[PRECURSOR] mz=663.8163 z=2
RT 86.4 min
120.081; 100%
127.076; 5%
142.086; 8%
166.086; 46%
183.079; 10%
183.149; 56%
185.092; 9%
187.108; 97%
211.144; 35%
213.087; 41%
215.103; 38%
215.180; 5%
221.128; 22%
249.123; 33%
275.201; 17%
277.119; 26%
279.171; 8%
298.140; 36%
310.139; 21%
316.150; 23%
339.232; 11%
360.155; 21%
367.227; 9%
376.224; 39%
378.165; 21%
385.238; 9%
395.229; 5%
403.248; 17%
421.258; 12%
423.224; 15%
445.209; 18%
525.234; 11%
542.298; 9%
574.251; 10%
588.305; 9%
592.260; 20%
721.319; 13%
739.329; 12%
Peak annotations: 120.081: imm F, 166.086: y1, 183.149: internal PI-CO, 185.092: internal PD-CO, 187.108: a2, 211.144: internal PI, 213.087: internal PD, 215.103: b2, 221.128: internal TF-CO, 249.123: internal TF, 277.119: internal FE, 279.171: y2, 298.140: b3-H2O, 310.139: internal PDP, 316.150: b3, 360.155: internal FPD, 376.224: y3, 378.165: internal TFE, 423.224: internal PDPI, 445.209: b4-H2O, 525.234: internal TFEF, 574.251: b5-H2O, 588.305: y5, 592.260: b5, 721.319: b6-H2O, 739.329: b6
Candidate: DVTFEFPDPIF - confident, 99%
Modified residues: none | Precursor mass error: +0.1 ppm | Protein: Small ribosomal subunit protein eS7 (rps-7, Q23312) | Measured neutral mass: 1325.618 Da | Order not shown by the fragments: D1-V2, F4-E5, P7-D8

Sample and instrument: The study covers Caenorhabditis elegans and Homo sapiens. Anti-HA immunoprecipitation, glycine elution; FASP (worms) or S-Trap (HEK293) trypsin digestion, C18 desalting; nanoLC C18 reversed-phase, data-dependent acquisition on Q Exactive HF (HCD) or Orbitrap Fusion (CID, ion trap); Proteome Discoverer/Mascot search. Sample conditions: material: whole worms; genotype: HA::PAQR-2 (endogenous tag); extract: anti-HA immunoprecipitate; method: Q Exactive HF, HCD. The peptides result from digestion with trypsin. Fragmentation: HCD.